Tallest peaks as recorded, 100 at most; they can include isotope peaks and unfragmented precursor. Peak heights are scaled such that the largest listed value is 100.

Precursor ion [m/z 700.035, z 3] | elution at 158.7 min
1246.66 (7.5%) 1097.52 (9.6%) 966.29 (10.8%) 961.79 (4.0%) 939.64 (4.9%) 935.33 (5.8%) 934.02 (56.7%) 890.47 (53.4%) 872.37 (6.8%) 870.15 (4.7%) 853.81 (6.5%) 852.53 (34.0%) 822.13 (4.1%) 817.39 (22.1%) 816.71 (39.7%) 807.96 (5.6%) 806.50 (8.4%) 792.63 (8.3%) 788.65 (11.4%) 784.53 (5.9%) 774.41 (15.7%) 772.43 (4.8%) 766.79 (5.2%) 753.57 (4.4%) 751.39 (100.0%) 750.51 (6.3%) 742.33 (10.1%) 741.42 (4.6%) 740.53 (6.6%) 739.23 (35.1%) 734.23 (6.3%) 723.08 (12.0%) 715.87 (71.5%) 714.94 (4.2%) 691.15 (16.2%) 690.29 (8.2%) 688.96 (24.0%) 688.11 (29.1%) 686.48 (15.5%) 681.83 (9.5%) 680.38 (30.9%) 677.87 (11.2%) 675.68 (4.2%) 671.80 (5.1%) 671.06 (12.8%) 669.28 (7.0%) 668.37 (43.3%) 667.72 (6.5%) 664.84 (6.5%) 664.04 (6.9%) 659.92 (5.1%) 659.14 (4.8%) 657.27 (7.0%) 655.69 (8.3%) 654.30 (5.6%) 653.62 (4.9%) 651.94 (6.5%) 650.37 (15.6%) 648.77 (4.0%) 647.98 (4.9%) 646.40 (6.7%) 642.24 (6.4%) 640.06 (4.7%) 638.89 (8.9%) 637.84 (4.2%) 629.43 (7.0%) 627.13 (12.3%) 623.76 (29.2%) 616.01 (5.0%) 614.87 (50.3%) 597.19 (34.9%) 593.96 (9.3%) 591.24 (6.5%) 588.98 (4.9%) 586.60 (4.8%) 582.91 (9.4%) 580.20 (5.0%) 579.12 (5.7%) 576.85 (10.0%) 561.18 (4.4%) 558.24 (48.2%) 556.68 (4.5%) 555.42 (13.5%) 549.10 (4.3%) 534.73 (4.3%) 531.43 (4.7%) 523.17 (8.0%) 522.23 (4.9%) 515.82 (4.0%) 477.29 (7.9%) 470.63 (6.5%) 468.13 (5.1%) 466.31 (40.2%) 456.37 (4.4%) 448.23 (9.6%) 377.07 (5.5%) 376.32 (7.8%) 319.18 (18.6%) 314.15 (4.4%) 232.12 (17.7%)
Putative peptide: [TMT6plex]-VLLTQEDSMLAAMFSGR
P(correct): 0.99
PTMs: a TMT 6/10/11-plex tag on the N-terminus
Formula: C88[13C]4H153N22[15N]O28S2
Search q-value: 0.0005
Taxon: Paratrimastix pyriformis
Precursor neutral mass: 2097.083 Da
Peaks accounted for:
232.12  y2
319.18  y3
448.23  y4-H2O
466.31  y4
555.42  b3
558.24  b8++
597.19  y5
614.87  b9-H2O++
623.76  b9++
650.37  y6-H2O
668.37  y6
669.28  y6 isotope
680.38  b10++
715.87  b11++
739.23  y7
742.33  b12-H2O++
751.39  b12++
772.43  y14++
784.53  b5
816.71  b13++
852.53  y8
890.47  b14++
934.02  b15++
1097.52  b8-H2O
1246.66  b9

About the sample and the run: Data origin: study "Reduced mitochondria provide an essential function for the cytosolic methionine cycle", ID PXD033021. The analysed material came from Paratrimastix pyriformis. Sample conditions: material: cells; tmt channels: differential centrifugation subcellular fractions (LOPIT). Enzyme: trypsin. Instrument used: Orbitrap Fusion. Fragmentation used: CID. Fragment m/z values are accurate only to about 0.5.